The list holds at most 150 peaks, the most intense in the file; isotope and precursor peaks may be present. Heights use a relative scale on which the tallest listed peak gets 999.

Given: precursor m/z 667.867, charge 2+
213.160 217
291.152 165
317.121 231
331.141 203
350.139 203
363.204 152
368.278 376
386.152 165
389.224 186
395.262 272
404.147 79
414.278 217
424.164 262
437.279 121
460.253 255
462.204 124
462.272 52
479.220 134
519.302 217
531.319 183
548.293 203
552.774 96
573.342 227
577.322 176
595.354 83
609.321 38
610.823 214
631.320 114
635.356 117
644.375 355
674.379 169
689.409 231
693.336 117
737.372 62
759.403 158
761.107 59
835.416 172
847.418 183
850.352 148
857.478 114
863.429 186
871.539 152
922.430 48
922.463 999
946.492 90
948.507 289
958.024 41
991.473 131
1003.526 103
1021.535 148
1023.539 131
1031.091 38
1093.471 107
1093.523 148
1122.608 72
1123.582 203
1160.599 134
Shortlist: {"VLTVYDAIAVDR": 0.99}
Modified residues: none; Calculated mass: 1333.7242 Da; Matched intensity: 31%; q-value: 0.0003; From protein: DUF2336 domain-containing protein (CCNA_00997, A0A0H3C584); Taxon: Caulobacter vibrioides; Stretches of unproven order: V1-L2, A9-R12
Fragment matches: b2 (213.16), internal YDA (350.14), b4-H2O (395.26), y4 (460.25), y5 (573.34), y6 (644.38), y7 (759.40), b8-H2O (857.48), y8 (922.46), y9-H2O (1003.53), y9 (1021.54)

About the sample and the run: Species of origin: Caulobacter vibrioides NA1000. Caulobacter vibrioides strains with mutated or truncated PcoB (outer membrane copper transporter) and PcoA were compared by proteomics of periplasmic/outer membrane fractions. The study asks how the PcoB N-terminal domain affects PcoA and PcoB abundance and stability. Experimental condition: strain: NA1000; medium: PYE. The protease here was trypsin. For these measurements the instrument was timsTOF Pro.